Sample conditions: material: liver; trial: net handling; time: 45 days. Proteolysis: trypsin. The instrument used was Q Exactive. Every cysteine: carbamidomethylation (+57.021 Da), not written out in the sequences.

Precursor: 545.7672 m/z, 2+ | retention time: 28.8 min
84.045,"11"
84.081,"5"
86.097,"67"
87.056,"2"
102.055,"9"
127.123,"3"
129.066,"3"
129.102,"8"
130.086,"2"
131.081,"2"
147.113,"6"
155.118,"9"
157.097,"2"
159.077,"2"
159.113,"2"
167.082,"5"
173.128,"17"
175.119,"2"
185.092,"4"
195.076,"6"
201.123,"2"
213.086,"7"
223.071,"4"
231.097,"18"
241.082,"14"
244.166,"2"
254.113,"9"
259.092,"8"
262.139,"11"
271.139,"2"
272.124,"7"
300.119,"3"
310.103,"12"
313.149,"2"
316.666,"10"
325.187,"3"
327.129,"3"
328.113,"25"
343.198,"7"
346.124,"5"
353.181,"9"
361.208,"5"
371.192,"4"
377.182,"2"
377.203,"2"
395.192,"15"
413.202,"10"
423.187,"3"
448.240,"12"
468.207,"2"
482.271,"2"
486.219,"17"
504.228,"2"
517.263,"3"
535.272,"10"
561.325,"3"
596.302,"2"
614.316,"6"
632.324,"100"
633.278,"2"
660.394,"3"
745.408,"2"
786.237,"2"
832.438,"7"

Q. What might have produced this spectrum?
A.
1) EESIPSSVDK | 99%

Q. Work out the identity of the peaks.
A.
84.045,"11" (immonium E-H2O)
84.081,"5" (immonium K-NH3)
86.097,"67" (immonium L/I)
87.056,"2" (unknown)
102.055,"9" (a1)
127.123,"3" (unknown)
129.066,"3" (unknown)
129.102,"8" (y1-H2O)
130.086,"2" (y1-NH3)
131.081,"2" (unknown)
147.113,"6" (y1)
155.118,"9" (unknown)
157.097,"2" (int PS-CO)
159.077,"2" (unknown)
159.113,"2" (unknown)
167.082,"5" (int PS-H2O)
173.128,"17" (int SI-CO)
175.119,"2" (unknown)
185.092,"4" (int PS)
195.076,"6" (unknown)
201.123,"2" (int SI)
213.086,"7" (unknown)
223.071,"4" (unknown)
231.097,"18" (a2)
241.082,"14" (b2-H2O)
244.166,"2" (unknown)
254.113,"9" (int PSS-H2O)
259.092,"8" (b2)
262.139,"11" (y2)
271.139,"2" (unknown)
272.124,"7" (int PSS)
300.119,"3" (unknown)
310.103,"12" (unknown)
313.149,"2" (unknown)
316.666,"10" (y6++)
325.187,"3" (unknown)
327.129,"3" (unknown)
328.113,"25" (b3-H2O)
343.198,"7" (y3-H2O)
346.124,"5" (b3)
353.181,"9" (unknown)
361.208,"5" (y3)
371.192,"4" (int PSSV)
377.182,"2" (unknown)
377.203,"2" (unknown)
395.192,"15" (unknown)
413.202,"10" (unknown)
423.187,"3" (unknown)
448.240,"12" (y4)
468.207,"2" (unknown)
482.271,"2" (unknown)
486.219,"17" (int PSSVD)
504.228,"2" (unknown)
517.263,"3" (y5-H2O)
535.272,"10" (y5)
561.325,"3" (unknown)
596.302,"2" (unknown)
614.316,"6" (y6-H2O)
632.324,"100" (y6)
633.278,"2" (unknown)
660.394,"3" (unknown)
745.408,"2" (y7)
786.237,"2" (unknown)
832.438,"7" (y8)

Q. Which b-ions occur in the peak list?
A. b2 and b3.

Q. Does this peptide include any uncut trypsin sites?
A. None present.

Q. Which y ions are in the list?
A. y1, y2, y3, y4, y5, y6, y7 and y8.